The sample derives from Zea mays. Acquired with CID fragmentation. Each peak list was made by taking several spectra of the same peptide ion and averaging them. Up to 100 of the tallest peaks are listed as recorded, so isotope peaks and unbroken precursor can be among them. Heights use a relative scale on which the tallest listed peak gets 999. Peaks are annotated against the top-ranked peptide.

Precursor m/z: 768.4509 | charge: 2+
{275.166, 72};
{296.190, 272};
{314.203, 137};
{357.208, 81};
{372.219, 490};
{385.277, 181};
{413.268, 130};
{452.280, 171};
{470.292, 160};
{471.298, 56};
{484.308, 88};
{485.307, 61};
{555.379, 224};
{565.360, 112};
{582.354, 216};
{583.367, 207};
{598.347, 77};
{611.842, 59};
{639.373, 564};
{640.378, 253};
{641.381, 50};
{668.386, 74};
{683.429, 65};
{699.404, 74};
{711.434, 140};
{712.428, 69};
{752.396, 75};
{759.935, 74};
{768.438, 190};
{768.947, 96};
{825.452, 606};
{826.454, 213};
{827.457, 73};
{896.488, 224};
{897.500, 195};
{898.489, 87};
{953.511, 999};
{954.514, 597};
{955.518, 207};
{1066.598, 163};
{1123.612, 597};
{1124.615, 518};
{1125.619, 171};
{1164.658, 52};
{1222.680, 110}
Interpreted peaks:
y3	275.166
b3-18	296.190
b3	314.203
internal-SLVG	357.208
y4	372.219
a4	385.277
b4	413.268
b5-18	452.280
b5	470.292
b5 iso1	471.298
a6	555.379
b6-18	565.360
y6	582.354
b6	583.367
y13^2	611.842
y7	639.373
y7 iso1	640.378
y7 iso2	641.381
y14^2	668.386
a8	683.429
b8	711.434
b8 iso1	712.428
parent-17^2	759.935
parent^2	768.438
parent^2 iso1	768.947
y8	825.452
y8 iso1	826.454
y8 iso2	827.457
y9	896.488
y9 iso1	897.500
y9 iso2	898.489
y10	953.511
y10 iso1	954.514
y10 iso2	955.518
y11	1066.598
y12	1123.612
y12 iso1	1124.615
y12 iso2	1125.619
b12	1164.658
y13	1222.680
Sequences that fit:
* LSLVGLGAWGPLPGAK (prob. 99%)
Theoretical neutral mass: 1534.8871 Da
Share of listed intensity explained: 96%
Stretches of unproven order: L1-S2, P11-L12, G14-K16